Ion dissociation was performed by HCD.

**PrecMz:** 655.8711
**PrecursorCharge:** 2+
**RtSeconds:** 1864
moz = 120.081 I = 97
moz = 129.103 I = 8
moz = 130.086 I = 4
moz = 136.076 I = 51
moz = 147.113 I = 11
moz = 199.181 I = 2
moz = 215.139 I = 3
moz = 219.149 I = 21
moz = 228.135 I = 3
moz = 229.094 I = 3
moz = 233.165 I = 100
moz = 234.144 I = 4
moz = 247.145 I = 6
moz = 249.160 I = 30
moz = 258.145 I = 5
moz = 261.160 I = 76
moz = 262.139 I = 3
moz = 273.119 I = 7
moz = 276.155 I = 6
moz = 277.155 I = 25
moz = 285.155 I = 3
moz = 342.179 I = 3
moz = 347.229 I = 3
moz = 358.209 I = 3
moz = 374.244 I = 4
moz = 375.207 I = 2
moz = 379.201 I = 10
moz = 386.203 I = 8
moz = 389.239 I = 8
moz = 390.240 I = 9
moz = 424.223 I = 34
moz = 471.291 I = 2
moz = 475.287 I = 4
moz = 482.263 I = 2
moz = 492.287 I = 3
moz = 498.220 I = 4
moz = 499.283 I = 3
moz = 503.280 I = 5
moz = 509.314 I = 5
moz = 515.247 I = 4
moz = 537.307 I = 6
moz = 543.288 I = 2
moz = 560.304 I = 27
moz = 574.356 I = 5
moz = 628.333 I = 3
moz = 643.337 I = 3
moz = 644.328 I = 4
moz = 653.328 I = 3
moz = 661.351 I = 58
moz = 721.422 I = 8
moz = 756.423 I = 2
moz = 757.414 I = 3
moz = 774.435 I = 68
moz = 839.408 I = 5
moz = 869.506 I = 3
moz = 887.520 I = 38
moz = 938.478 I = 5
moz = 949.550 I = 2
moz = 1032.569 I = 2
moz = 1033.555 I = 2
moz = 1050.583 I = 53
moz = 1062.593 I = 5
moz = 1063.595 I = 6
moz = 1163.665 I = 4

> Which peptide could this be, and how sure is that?
FLYLITGNLEK
Match probability: 99%
Also possible: -

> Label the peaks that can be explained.
y1 (147.113) | y2 (276.155) | y3 (389.239) | y4 (503.280) | y5 (560.304) | y6 (661.351) | y7 (774.435) | y8 (887.520) | y9 (1050.583) | y10 (1163.665) | b2 (261.160) | b3 (424.223) | b4 (537.307) | y1-18 (129.103) | y1-17 (130.086) | y2-18 (258.145) | y6-18 (643.337) | y6-17 (644.328) | y7-18 (756.423) | y7-17 (757.414) | y8-18 (869.506) | y9-18 (1032.569) | y9-17 (1033.555) | a2 (233.165) | a4 (509.314) | internal IT (215.139) | internal NL (228.135) | internal LY-28 (249.160) | internal TGN (273.119) | internal LY (277.155) | internal GNL (285.155) | internal ITGN (386.203) | internal LYL (390.240) | F immonium (120.081) | Y immonium (136.076)

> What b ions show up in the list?
b2, b3 and b4.

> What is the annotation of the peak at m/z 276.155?
Identity of m/z 276.155: y2 - the last 2 residues (EK), charge 1+.

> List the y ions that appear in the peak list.
y1, y2, y3, y4, y5, y6, y7, y8, y9 and y10.

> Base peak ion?
The peak at m/z 233.165 is a2: the first 2 residues (FL), charge 1+, minus CO.